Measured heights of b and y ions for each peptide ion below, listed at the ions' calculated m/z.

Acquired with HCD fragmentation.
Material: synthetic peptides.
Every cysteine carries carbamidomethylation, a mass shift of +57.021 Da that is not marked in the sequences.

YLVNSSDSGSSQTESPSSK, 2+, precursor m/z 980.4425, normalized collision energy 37
147.113, 10 y1; 234.145, 23 y2; 277.155, 100 b2
321.177, 16 y3; 376.223, 5 b3; 418.230, 98 y4
505.262, 71 y5; 634.304, 19 y6; 735.352, 27 y7
863.411, 8 y8; 950.443, 11 y9; 1037.475, 9 y10
1094.496, 14 y11; 1181.528, 18 y12; 1296.555, 8 y13
1383.587, 9 y14; 1470.619, 8 y15; 1584.662, 6 y16

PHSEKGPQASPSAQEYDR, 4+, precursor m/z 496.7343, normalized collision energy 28
175.119, 21 y1; 227.108, 3 y3++; 235.119, 23 b2
290.146, 16 y2; 290.148, 16 b5++; 340.502, 3 b10+++
355.659, 6 y5++; 391.177, 2 y6++; 401.863, 2 b12+++
431.214, 1 b8++; 451.194, 2 b4; 453.209, 67 y3
466.733, 8 b9++; 510.249, 54 b10++; 511.243, 6 b15+++
558.775, 10 b11++; 579.289, 4 b5; 582.252, 100 y4
602.291, 65 b12++; 637.810, 34 b13++; 701.839, 9 b14++
710.310, 35 y5; 766.360, 2 b15++; 767.368, 2 y14++
781.348, 7 y6; 861.421, 2 b8; 932.458, 6 b9
1019.490, 10 b10

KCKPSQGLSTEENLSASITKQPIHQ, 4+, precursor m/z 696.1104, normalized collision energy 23
147.076, 44 y1; 284.135, 42 y2; 289.133, 13 b2
417.228, 7 b3; 426.240, 11 y7++; 450.242, 58 b8++
493.758, 27 b9++; 494.272, 37 y4; 526.298, 8 y9++
544.282, 18 b10++; 553.938, 10 b15+++; 561.817, 7 y10++
599.311, 17 y16+++; 601.313, 6 b5; 605.333, 22 y11++
608.803, 34 b11++; 622.331, 18 y5; 628.322, 6 y17+++
661.875, 9 y12++; 673.324, 29 b12++; 678.005, 11 b19+++
718.896, 25 y13++; 730.346, 49 b13++; 750.426, 16 y6
763.390, 12 b21+++; 783.418, 48 y14++; 786.888, 36 b14++
789.071, 11 y22+++; 795.741, 11 b22+++; 830.404, 17 b15++
831.770, 11 y23+++; 833.435, 27 b23+++; 847.939, 37 y15++
851.473, 42 y7; 865.923, 19 b16++; 879.122, 44 b24+++
885.113, 76 y24+++; 898.463, 49 y16++; 899.477, 15 b8
909.439, 12 b17++; 941.979, 100 y17++; 964.557, 9 y8
965.981, 18 b18++; 1016.504, 13 b19++; 1027.032, 24 y19++
1051.589, 10 y9; 1080.552, 18 b20++; 1122.627, 7 y10